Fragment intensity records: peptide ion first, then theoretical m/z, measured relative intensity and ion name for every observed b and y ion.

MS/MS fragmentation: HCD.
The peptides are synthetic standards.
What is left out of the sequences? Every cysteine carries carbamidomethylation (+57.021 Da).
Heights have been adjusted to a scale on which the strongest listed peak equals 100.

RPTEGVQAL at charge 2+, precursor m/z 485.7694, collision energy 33
	132.1019, 52 y1
	203.1390, 38 y2
	254.1611, 5 b2
	271.1401, 3 b5 2+
	320.6743, 17 b6 2+
	331.1976, 2 y3
	384.7036, 12 b7 2+
	420.2221, 13 b8 2+
	484.2514, 7 b4
	541.2729, 62 b5
	640.3413, 99 b6
	768.3999, 100 b7
	839.4370, 32 b8

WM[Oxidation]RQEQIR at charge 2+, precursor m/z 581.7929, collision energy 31
	175.1190, 100 y1
	288.2030, 13 y2
	334.1220, 2 b2
	415.2356, 30 y6 2+
	416.2616, 44 y3
	438.1951, 5 b6 2+
	488.7533, 3 y7 2+
	490.2231, 9 b3
	545.3042, 16 y4
	673.3628, 54 y5
	747.3243, 16 b5
	875.3829, 17 b6
	988.4669, 23 b7

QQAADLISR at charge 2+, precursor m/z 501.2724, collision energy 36
	175.1190, 28 y1
	257.1244, 6 b2
	262.1510, 25 y2
	375.2350, 28 y3
	488.3191, 76 y4
	603.3461, 53 y5
	674.3832, 50 y6
	745.4203, 100 y7
	873.4789, 6 y8

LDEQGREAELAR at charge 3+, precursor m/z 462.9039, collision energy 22
	175.1190, 5 y1
	229.1183, 25 b2
	246.1561, 4 y2
	350.1747, 3 b6 2+
	358.1609, 3 b3
	359.2401, 3 y3
	422.7354, 3 y7 2+
	451.2462, 26 y8 2+
	488.2827, 8 y4
	515.2755, 25 y9 2+
	559.3198, 3 y5
	571.2778, 7 b10 2+
	579.7968, 91 y10 2+
	637.3102, 100 y11 2+

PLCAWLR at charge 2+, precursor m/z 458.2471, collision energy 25
	175.1190, 6 y1
	211.1441, 29 b2
	288.2030, 3 y2
	353.1787, 3 y5 2+
	371.1747, 11 b3
	409.7207, 4 y6 2+
	442.2119, 3 b4
	474.2823, 8 y3
	545.3195, 21 y4
	628.2912, 2 b5
	705.3501, 100 y5
	741.3752, 1 b6
	818.4341, 32 y6

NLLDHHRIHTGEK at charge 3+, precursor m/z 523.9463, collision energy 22
	147.1128, 5 y1
	228.1343, 18 b2
	341.2183, 4 b3
	420.7379, 3 y7 2+
	443.7357, 2 b7 2+
	456.2453, 3 b4
	489.2674, 18 y8 2+
	557.7969, 15 y9 2+
	593.3042, 2 b5
	615.3104, 26 y10 2+
	671.8524, 100 y11 2+
	712.3631, 11 b12 2+
	728.3944, 4 y12 2+

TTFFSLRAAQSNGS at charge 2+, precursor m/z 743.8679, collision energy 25
	106.0499, 3 y1
	163.0713, 9 y2
	203.1026, 100 b2
	350.1711, 15 b3
	497.2395, 5 b4
	562.2984, 9 b10 2+
	605.8144, 6 b11 2+
	853.4567, 19 b7
	924.4938, 14 b8
	995.5309, 36 b9
	1123.5895, 59 b10
	1210.6215, 18 b11

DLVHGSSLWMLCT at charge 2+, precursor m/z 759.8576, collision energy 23
	120.0655, 2 y1
	229.1183, 2 b2
	280.0962, 100 y2
	328.1867, 1 b3
	393.1802, 27 y3
	465.2456, 2 b4
	498.2509, 6 b9 2+
	522.2671, 1 b5
	524.2207, 17 y4
	563.7711, 25 b10 2+
	609.2991, 2 b6
	620.3132, 40 b11 2+
	645.8021, 1 y11 2+
	696.3311, 4 b7
	700.3285, 23 b12 2+
	710.3000, 9 y5
	809.4152, 12 b8
	823.3841, 1 y6
	910.4161, 1 y7
	995.4945, 27 b9
	1054.4696, 1 y9
	1126.5350, 36 b10
	1191.5286, 1 y10
	1239.6190, 47 b11
	1290.5969, 1 y11

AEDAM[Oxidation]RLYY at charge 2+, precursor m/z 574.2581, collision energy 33
	182.0812, 57 y1
	201.0870, 89 b2
	316.1139, 33 b3
	345.1445, 40 y2
	345.6474, 12 b6 2+
	387.1510, 4 b4
	402.1895, 4 b7 2+
	614.3297, 24 y4
	690.2875, 41 b6
	761.3651, 24 y5
	803.3716, 52 b7
	832.4022, 36 y6
	947.4291, 100 y7
	966.4349, 28 b8
	1076.4717, 6 y8

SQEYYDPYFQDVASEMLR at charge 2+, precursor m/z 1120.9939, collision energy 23
	175.1190, 18 y1
	216.0979, 24 b2
	288.2030, 5 y2
	345.1405, 32 b3
	419.2435, 16 y3
	508.2038, 37 b4
	635.3181, 22 y5
	671.2672, 38 b5
	706.3552, 28 y6
	786.2941, 91 b6
	920.4506, 23 y8
	948.9273, 17 y15 2+
	1013.4485, 24 y16 2+
	1046.4102, 9 b8
	1048.5092, 30 y9
	1193.4786, 18 b9
	1195.5776, 25 y10
	1455.6937, 100 y12
	1570.7206, 43 y13
	1733.7839, 14 y14